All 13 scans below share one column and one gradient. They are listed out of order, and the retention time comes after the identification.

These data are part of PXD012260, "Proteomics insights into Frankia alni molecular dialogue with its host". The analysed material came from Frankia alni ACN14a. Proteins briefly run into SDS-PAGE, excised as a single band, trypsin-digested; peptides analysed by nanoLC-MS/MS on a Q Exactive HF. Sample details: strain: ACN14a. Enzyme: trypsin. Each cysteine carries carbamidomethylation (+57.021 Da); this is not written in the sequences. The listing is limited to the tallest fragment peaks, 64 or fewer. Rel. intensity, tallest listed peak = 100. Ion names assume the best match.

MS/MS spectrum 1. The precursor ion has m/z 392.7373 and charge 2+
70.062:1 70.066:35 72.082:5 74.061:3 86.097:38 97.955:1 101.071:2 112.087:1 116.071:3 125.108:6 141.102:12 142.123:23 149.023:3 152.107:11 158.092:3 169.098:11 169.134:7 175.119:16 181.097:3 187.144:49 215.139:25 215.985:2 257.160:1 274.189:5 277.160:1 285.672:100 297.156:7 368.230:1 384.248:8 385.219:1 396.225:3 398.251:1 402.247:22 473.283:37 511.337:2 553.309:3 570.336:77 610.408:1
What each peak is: 175.119 [y1]; 274.189 [y2]; 402.247 [y3]; 473.283 [y4]; 570.336 [y5]; 285.672 [y5++]; 215.139 [b2]; 158.092 [y1-NH3]; 257.160 [y2-NH3]; 385.219 [y3-NH3]; 553.309 [y5-NH3]; 277.160 [y5-NH3++]; 187.144 [a2]; 141.102 [internal PA-CO]; 169.098 [internal PA]; 297.156 [internal PAQ]; 396.225 [internal PAQV]; 70.066 [immonium P]; 72.082 [immonium V]; 74.061 [immonium T]; 86.097 [immonium L/I]; 101.071 [immonium Q]; 112.087 [immonium R-NH3]
Matches:
* LTPAQVR, 0.99
tR = 18.0 min

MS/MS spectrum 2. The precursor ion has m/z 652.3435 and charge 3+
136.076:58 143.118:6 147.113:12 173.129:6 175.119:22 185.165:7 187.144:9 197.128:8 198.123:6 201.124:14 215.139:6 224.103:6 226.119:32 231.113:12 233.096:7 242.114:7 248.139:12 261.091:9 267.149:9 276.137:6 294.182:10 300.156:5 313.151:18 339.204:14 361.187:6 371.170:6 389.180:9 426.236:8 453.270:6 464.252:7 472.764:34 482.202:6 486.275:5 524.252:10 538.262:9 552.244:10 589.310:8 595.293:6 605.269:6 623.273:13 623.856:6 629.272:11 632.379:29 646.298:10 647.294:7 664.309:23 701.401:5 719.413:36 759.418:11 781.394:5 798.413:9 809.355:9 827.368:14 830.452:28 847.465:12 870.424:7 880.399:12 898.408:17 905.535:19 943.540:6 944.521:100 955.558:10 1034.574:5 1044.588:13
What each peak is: 147.113 [y1]; 294.182 [y2]; 632.379 [y5]; 719.413 [y6]; 847.465 [y7]; 944.521 [y8]; 472.764 [y8++]; 276.137 [b2]; 664.309 [b6]; 827.368 [b7]; 898.408 [b8]; 701.401 [y6-H2O]; 830.452 [y7-NH3]; 464.252 [y8-NH3++]; 646.298 [b6-H2O]; 809.355 [b7-H2O]; 880.399 [b8-H2O]; 248.139 [a2]; 198.123 [internal PQ-CO]; 224.103 [internal PGS-H2O]; 226.119 [internal PQ]; 242.114 [internal PGS]; 313.151 [internal PQS]; 339.204 [internal LPQ]; 389.180 [internal FPGS]; 426.236 [internal LPQS]; 486.275 [internal PQLF]; 538.262 [internal PQSPQ]; 552.244 [internal PGSFY]; 136.076 [immonium Y]
Matches:
* QFPGSFYALPQSPQLFK, 0.99
tR = 57.0 min

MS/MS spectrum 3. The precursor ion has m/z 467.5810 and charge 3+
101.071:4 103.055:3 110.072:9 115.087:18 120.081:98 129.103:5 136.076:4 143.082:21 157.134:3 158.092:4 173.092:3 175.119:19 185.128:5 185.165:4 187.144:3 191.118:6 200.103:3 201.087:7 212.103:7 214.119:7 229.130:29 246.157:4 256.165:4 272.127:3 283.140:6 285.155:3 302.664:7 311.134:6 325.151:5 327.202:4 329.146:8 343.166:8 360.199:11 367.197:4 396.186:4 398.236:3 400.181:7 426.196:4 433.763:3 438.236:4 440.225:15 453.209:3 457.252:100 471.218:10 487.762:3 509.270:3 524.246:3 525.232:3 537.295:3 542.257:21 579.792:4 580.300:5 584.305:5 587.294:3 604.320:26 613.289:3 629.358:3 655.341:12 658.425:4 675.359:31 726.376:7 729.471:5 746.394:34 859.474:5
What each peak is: 175.119 [y1]; 246.157 [y2]; 360.199 [y3]; 457.252 [y4]; 229.130 [y4++]; 604.320 [y5]; 302.664 [y5++]; 675.359 [y6]; 746.394 [y7]; 859.474 [y8]; 143.082 [b2]; 214.119 [b3]; 471.218 [b5]; 542.257 [b6]; 655.341 [b7]; 726.376 [b8]; 158.092 [y1-NH3]; 440.225 [y4-NH3]; 587.294 [y5-NH3]; 325.151 [b4-H2O]; 453.209 [b5-H2O]; 524.246 [b6-H2O]; 525.232 [b6-NH3]; 115.087 [a2]; 157.134 [internal AL-CO]; 173.092 [internal AE-CO]; 185.128 [internal AL]; 200.103 [internal QA]; 201.087 [internal AE]; 212.103 [internal PN]; 256.165 [internal ALA]; 283.140 [internal PNA]; 311.134 [internal AEQ-H2O]; 327.202 [internal ALAA]; 329.146 [internal AEQ]; 400.181 [internal AAEQ]; 101.071 [immonium Q]; 120.081 [immonium F]
Matches:
* AAAEQALAAFPNAR, 0.99
tR = 41.7 min

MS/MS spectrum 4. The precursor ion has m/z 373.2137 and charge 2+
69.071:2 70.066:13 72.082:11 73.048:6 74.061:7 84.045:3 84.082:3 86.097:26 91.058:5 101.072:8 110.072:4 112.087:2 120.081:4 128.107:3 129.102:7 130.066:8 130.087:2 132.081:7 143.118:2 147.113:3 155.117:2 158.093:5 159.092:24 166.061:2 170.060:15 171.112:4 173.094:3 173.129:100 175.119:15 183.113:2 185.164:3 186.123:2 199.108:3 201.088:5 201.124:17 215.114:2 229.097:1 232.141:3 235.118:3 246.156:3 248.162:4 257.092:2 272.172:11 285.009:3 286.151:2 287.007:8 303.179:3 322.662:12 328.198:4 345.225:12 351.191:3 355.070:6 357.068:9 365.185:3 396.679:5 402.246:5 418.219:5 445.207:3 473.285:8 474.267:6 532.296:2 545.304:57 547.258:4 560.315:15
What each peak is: 175.119 [y1]; 232.141 [y2]; 345.225 [y3]; 474.267 [y4]; 545.304 [y5]; 201.124 [b2]; 158.093 [y1-NH3]; 215.114 [y2-NH3]; 328.198 [y3-NH3]; 183.113 [b2-H2O]; 74.061 [a1]; 173.129 [a2]; 143.118 [internal VA-CO]; 171.112 [internal VA]; 201.088 [internal AE]; 72.082 [immonium V]; 84.045 [immonium E-H2O]; 86.097 [immonium L/I]; 112.087 [immonium R-NH3]
Matches:
* TVAELGR, 0.98
tR = 19.5 min

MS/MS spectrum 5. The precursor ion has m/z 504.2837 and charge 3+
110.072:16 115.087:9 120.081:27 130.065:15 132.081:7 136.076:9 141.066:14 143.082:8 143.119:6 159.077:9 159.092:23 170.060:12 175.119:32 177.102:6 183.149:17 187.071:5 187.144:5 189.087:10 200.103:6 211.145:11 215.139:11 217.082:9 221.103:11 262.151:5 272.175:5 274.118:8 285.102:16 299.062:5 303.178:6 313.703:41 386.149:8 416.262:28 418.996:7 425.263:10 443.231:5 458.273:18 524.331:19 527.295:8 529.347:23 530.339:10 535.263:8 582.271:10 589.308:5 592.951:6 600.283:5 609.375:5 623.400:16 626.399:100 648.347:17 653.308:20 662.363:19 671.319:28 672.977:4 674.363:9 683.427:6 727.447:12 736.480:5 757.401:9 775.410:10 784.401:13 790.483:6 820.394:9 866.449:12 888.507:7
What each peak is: 175.119 [y1]; 303.178 [y2]; 416.262 [y3]; 529.347 [y4]; 626.399 [y5]; 313.703 [y5++]; 727.447 [y6]; 285.102 [b2]; 386.149 [b3]; 600.283 [b5]; 671.319 [b6]; 784.401 [b7]; 443.231 [b8++]; 609.375 [y5-NH3]; 221.103 [b2-CH4SO]; 582.271 [b5-H2O]; 653.308 [b6-H2O]; 183.149 [internal PL-CO]; 187.144 [internal TL-CO]; 211.145 [internal PL]; 215.139 [internal TL]; 110.072 [immonium H]
Matches:
* M(+15.99)HTLTALTPLLQR, 0.99
tR = 44.8 min

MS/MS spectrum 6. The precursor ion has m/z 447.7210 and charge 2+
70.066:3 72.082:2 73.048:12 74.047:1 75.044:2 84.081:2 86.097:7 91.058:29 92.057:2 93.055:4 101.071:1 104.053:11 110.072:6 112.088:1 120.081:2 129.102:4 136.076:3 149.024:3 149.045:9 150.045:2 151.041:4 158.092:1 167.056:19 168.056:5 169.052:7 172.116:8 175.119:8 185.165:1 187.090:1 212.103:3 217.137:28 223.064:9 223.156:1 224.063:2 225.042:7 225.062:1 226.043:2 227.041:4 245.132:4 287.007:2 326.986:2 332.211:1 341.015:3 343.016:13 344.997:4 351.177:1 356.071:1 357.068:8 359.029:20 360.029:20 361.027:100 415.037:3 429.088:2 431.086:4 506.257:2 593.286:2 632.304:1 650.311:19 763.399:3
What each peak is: 175.119 [y1]; 506.257 [y4]; 593.286 [y5]; 650.311 [y6]; 763.399 [y7]; 245.132 [b2]; 158.092 [y1-NH3]; 632.304 [y6-H2O]; 217.137 [a2]; 86.097 [immonium L/I]; 104.053 [immonium M]; 112.088 [immonium R-NH3]
Matches:
* MLGSTTER, 0.99
tR = 16.2 min

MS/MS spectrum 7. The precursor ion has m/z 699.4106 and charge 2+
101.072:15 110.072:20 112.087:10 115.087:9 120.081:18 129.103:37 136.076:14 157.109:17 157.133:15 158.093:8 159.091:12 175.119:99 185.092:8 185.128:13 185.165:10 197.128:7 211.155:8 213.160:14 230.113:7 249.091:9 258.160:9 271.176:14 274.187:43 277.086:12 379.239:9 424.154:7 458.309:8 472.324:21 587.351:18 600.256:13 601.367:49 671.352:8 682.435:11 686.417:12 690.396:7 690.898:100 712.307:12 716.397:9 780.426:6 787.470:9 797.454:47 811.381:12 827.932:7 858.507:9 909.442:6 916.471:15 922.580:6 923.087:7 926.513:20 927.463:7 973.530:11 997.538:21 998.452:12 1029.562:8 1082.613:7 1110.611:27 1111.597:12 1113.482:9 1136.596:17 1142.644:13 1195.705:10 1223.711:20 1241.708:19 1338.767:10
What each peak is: 175.119 [y1]; 472.324 [y4]; 601.367 [y5]; 716.397 [y6]; 916.471 [y8]; 1029.562 [y9]; 1142.644 [y10]; 1241.708 [y11]; 682.435 [b6]; 797.454 [b7]; 997.538 [b9]; 1110.611 [b10]; 1223.711 [b11]; 157.109 [y1-H2O]; 158.093 [y1-NH3]; 271.176 [y2-NH3]; 780.426 [b7-NH3]; 1195.705 [a11]; 690.396 [p-H2O++]; 690.898 [p-NH3++]; 185.165 [internal VL-CO]; 213.160 [internal VL]; 112.087 [immonium R-NH3]
Matches:
* RVLIAEDEALIR, 0.99
Probably co-isolated: LAQETSTTKYDATVEVAIR (3+), giving 185.128 [b2]; 458.309 [y4]; 587.351 [y5]; 686.417 [y6]; 787.470 [y7]; 858.507 [y8]; 973.530 [y9]; 1136.596 [y10]
tR = 39.7 min

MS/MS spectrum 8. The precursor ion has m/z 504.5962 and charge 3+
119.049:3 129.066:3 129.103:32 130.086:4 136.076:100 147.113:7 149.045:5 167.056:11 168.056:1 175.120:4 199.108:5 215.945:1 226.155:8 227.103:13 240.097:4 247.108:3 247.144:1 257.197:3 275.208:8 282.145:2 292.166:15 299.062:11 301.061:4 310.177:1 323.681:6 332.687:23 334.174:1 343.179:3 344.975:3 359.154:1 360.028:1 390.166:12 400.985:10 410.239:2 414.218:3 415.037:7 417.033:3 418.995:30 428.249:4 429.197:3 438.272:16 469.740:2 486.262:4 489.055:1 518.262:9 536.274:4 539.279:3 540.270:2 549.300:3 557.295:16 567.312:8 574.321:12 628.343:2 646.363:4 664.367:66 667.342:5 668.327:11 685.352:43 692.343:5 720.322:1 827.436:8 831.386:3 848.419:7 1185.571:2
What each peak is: 147.113 [y1]; 275.208 [y2]; 438.272 [y3]; 567.312 [y4]; 664.367 [y5]; 332.687 [y5++]; 827.436 [y6]; 414.218 [y6++]; 1185.571 [y9]; 692.343 [y11++]; 226.155 [b2]; 428.249 [b4]; 557.295 [b5]; 685.352 [b6]; 343.179 [b6++]; 848.419 [b7]; 129.103 [y1-H2O]; 130.086 [y1-NH3]; 257.197 [y2-H2O]; 549.300 [y4-H2O]; 646.363 [y5-H2O]; 323.681 [y5-H2O++]; 469.740 [y7-NH3++]; 310.177 [b3-NH3]; 410.239 [b4-H2O]; 539.279 [b5-H2O]; 540.270 [b5-NH3]; 667.342 [b6-H2O]; 668.327 [b6-NH3]; 334.174 [b6-H2O++]; 831.386 [b7-NH3]; 199.108 [internal PT]; 227.103 [internal PE]; 292.166 [internal YK]; 359.154 [internal TEQ]; 390.166 [internal YPE]; 429.197 [internal PTTE]; 518.262 [internal PEYK]; 720.322 [internal PTTEQY]; 136.076 [immonium Y]
Matches:
* KPTTEQYPEYKK, 0.99
tR = 12.3 min

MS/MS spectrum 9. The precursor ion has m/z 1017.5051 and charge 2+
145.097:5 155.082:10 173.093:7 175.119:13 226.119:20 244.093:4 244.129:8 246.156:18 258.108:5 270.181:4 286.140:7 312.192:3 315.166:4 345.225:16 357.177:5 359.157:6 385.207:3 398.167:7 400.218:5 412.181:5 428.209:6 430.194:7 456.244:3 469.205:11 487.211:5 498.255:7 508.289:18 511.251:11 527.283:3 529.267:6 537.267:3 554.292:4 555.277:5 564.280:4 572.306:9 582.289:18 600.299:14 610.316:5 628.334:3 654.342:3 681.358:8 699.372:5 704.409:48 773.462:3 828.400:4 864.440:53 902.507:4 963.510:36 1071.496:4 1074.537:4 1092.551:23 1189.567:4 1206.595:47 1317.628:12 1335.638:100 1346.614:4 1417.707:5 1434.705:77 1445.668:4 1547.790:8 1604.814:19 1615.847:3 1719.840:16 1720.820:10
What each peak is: 175.119 [y1]; 246.156 [y2]; 345.225 [y3]; 508.289 [y4]; 704.409 [y6]; 864.440 [y7]; 963.510 [y8]; 1092.551 [y9]; 1206.595 [y10]; 1335.638 [y11]; 1434.705 [y12]; 1547.790 [y13]; 1604.814 [y14]; 1719.840 [y15]; 173.093 [b2]; 244.129 [b3]; 315.166 [b4]; 430.194 [b5]; 487.211 [b6]; 600.299 [b7]; 699.372 [b8]; 1071.496 [b11]; 1074.537 [y9-H2O]; 1189.567 [y10-NH3]; 1317.628 [y11-H2O]; 155.082 [b2-H2O]; 226.119 [b3-H2O]; 412.181 [b5-H2O]; 469.205 [b6-H2O]; 582.289 [b7-H2O]; 681.358 [b8-H2O]; 145.097 [a2]; 572.306 [a7]; 244.093 [internal EN]; 258.108 [internal AAD]; 270.181 [internal GLV]; 286.140 [internal DGL]; 357.177 [internal ADGL]; 359.157 [internal TAAD]; 385.207 [internal DGLV]; 456.244 [internal LVEN]
Matches:
* ATAADGLVENEVCPVYVAR, 0.99
tR = 48.6 min

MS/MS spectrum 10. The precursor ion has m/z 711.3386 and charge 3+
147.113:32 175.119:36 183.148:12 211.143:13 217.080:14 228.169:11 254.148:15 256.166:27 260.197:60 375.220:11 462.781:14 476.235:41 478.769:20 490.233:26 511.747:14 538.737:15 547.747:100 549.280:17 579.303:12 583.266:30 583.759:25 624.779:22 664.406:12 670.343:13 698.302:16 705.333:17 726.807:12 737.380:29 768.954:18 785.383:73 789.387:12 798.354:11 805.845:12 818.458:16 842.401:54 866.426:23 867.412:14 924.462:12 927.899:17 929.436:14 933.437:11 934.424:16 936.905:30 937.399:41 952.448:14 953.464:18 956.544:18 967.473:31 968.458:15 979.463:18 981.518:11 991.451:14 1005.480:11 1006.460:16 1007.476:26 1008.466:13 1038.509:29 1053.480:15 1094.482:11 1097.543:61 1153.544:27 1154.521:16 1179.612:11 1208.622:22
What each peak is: 147.113 [y1]; 260.197 [y2]; 375.220 [y3]; 579.303 [y5]; 737.380 [y7]; 866.426 [y8]; 967.473 [y9]; 1038.509 [y10]; 1153.544 [y11]; 670.343 [b5]; 785.383 [b6]; 842.401 [b7]; 979.463 [b8]; 490.233 [b8++]; 1094.482 [b9]; 547.747 [b9++]; 583.266 [b10++]; 698.302 [b12++]; 726.807 [b13++]; 805.845 [b15++]; 936.905 [b17++]; 929.436 [y17-H2O++]; 538.737 [b9-H2O++]; 624.779 [b11-H2O++]; 927.899 [b17-H2O++]; 705.333 [p-H2O+++]; 937.399 [b17++ iso1]
Matches:
* (+42.01)-TIRQEDGHDATEGTGFDLK, 0.90
tR = 36.4 min

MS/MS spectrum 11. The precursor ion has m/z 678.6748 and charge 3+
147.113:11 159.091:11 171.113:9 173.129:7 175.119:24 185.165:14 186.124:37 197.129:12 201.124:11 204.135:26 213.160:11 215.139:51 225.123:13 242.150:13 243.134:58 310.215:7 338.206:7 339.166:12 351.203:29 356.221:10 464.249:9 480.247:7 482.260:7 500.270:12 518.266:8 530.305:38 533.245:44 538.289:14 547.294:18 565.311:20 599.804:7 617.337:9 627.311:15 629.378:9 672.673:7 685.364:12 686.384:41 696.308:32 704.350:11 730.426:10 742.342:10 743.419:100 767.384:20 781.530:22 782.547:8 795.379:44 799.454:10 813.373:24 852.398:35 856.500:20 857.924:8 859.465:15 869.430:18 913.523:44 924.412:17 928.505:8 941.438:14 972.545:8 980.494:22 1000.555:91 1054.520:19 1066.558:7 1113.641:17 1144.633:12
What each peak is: 147.113 [y1]; 204.135 [y2]; 351.203 [y3]; 480.247 [y4]; 627.311 [y5]; 742.342 [y6]; 813.373 [y7]; 941.438 [y8]; 1054.520 [y9]; 533.245 [b4]; 696.308 [b5]; 795.379 [b6]; 852.398 [b7]; 980.494 [b8]; 547.294 [b9++]; 704.350 [b12++]; 186.124 [y2-H2O]; 924.412 [y8-NH3]; 538.289 [b9-H2O++]; 767.384 [a6]; 672.673 [p-H2O+++]
Matches:
* RFNDYVGKLQADFEFGK, 0.99
tR = 50.4 min

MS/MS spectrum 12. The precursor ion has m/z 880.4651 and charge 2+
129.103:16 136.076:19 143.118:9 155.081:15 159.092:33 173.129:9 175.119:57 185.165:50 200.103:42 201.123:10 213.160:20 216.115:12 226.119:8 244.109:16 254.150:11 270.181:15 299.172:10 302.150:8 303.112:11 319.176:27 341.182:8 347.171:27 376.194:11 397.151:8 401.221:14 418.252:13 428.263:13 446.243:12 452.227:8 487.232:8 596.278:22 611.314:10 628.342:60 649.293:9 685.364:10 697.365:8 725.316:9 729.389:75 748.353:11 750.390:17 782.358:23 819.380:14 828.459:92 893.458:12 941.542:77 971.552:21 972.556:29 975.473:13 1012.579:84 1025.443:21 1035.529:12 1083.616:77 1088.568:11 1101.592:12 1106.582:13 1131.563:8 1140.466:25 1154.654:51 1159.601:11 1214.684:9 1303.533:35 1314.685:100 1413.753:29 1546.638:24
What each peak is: 175.119 [y1]; 628.342 [y6]; 729.389 [y7]; 828.459 [y8]; 941.542 [y9]; 1012.579 [y10]; 1083.616 [y11]; 1154.654 [y12]; 1314.685 [y13]; 1413.753 [y14]; 200.103 [b3]; 347.171 [b4]; 446.243 [b5]; 819.380 [b9]; 611.314 [y6-NH3]; 319.176 [a4]; 173.129 [internal VT-CO]; 201.123 [internal VT]; 226.119 [internal PAG]; 303.112 [internal CAA]
Matches:
* GAAFVCAAALVTPAGVER, 0.99
Probably co-isolated: IVGWYDNEWGYSNR (2+), giving 213.160 [b2]; 270.181 [b3]; 376.194 [y3]; 596.278 [y5]; 782.358 [y6]; 1025.443 [y8]; 1140.466 [y9]; 1303.533 [y10]; 1546.638 [y12]
tR = 53.6 min

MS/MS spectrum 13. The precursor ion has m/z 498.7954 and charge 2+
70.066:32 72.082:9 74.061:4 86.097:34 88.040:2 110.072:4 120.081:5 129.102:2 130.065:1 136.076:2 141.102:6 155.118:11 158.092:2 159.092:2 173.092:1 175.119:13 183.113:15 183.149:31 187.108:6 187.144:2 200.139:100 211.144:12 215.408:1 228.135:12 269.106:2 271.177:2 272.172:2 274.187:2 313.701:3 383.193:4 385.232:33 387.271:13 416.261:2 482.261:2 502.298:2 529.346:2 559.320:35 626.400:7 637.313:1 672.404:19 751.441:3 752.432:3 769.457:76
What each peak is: 175.119 [y1]; 387.271 [y3]; 502.298 [y4]; 559.320 [y5]; 672.404 [y6]; 769.457 [y7]; 385.232 [y7++]; 228.135 [b2]; 158.092 [y1-NH3]; 271.177 [y2-NH3]; 751.441 [y7-H2O]; 752.432 [y7-NH3]; 200.139 [a2]; 183.149 [internal IP-CO]; 211.144 [internal IP]; 383.193 [internal PLGD]; 482.261 [internal PLGDV]; 70.066 [immonium P]; 72.082 [immonium V]; 86.097 [immonium L/I]; 88.040 [immonium D]
Matches:
* NIPLGDVLR, 0.99
tR = 48.8 min